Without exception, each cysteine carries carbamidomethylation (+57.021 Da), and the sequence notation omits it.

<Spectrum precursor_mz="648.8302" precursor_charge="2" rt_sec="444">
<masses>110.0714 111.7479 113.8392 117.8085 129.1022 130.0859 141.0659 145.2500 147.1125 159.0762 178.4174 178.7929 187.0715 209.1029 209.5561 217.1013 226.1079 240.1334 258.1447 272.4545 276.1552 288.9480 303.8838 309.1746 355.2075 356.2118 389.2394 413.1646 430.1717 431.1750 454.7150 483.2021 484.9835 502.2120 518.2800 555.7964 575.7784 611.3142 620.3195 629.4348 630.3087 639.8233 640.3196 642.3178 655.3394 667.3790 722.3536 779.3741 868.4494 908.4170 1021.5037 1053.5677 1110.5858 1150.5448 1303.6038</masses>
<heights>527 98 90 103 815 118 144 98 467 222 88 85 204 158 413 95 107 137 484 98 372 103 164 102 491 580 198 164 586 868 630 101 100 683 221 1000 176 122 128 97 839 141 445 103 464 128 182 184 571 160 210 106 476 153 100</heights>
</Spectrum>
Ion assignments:
m/z 147.1125: y1
m/z 276.1552: y2
m/z 389.2394: y3
m/z 518.2800: y4
m/z 655.3394: y5
m/z 868.4494: y7
m/z 1053.5677: y9
m/z 1110.5858: y10
m/z 555.7964: y10 2+
m/z 620.3195: y11 2+
m/z 187.0715: b2
m/z 642.3178: b7
m/z 779.3741: b8
m/z 908.4170: b9
m/z 454.7150: b9 2+
m/z 1021.5037: b10
m/z 1150.5448: b11
m/z 575.7784: b11 2+
m/z 129.1022: y1-H2O
m/z 130.0859: y1-NH3
m/z 258.1447: y2-H2O
m/z 611.3142: y11-H2O 2+
m/z 159.0762: a2
m/z 639.8233: precursor-H2O 2+
m/z 640.3196: precursor-NH3 2+
m/z 110.0714: immonium H
Candidate: GEGGKNVHELEK
Probability correct: 99%
Mods: none; Formula: C54H89N17O20; Error: -0.9 ppm; Explained intensity: 55%; Bond coverage: 9 of 11; Protein match: Myosin-6 (MYH6, P13533); Species: Homo sapiens

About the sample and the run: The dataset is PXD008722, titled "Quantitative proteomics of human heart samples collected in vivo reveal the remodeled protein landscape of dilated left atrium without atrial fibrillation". Species sampled: Homo sapiens. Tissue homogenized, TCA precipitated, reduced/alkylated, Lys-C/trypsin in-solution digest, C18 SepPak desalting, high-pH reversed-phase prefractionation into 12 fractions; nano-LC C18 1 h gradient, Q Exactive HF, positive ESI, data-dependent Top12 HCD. Sample details: material: right atrium biopsy; clinical group: mitral valve regurgitation; fraction: 5. Cleavage enzyme: trypsin. For these spectra the fragmentation method was HCD.